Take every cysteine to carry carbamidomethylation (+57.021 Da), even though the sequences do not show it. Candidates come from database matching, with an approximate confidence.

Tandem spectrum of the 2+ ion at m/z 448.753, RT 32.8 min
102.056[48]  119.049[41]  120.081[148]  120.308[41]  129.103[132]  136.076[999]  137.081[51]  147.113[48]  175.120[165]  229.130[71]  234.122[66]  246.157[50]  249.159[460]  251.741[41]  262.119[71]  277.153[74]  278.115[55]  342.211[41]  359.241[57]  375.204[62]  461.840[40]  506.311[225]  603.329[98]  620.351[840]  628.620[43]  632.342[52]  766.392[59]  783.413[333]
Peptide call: LYNFLAR
Confidence: 0.99
Mods: none; Elemental formula: C43H65N11O10; Cleavages seen: 6 of 6; Measured neutral mass: 895.491 Da; Order not fixed by the main ion series: none
Matched peaks:
102.056[48] [?]  119.049[41] [?]  120.081[148] [immonium F]  120.308[41] [?]  129.103[132] [?]  136.076[999] [immonium Y]  137.081[51] [immonium Y 13C]  147.113[48] [?]  175.120[165] [y1]  229.130[71] [y2-NH3]  234.122[66] [NF-CO internal]  246.157[50] [y2]  249.159[460] [a2]  251.741[41] [?]  262.119[71] [NF internal]  277.153[74] [b2]  278.115[55] [YN internal]  342.211[41] [y3-NH3]  359.241[57] [y3]  375.204[62] [NFL internal]  461.840[40] [?]  506.311[225] [y4]  603.329[98] [y5-NH3]  620.351[840] [y5]  628.620[43] [?]  632.342[52] [?]  766.392[59] [y6-NH3]  783.413[333] [y6]

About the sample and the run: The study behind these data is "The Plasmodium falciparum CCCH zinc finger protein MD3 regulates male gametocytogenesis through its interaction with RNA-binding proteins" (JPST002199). Conditions of this sample: organism: Plasmodium falciparum. Protease for the digest: trypsin. Which fragmentation method? HCD.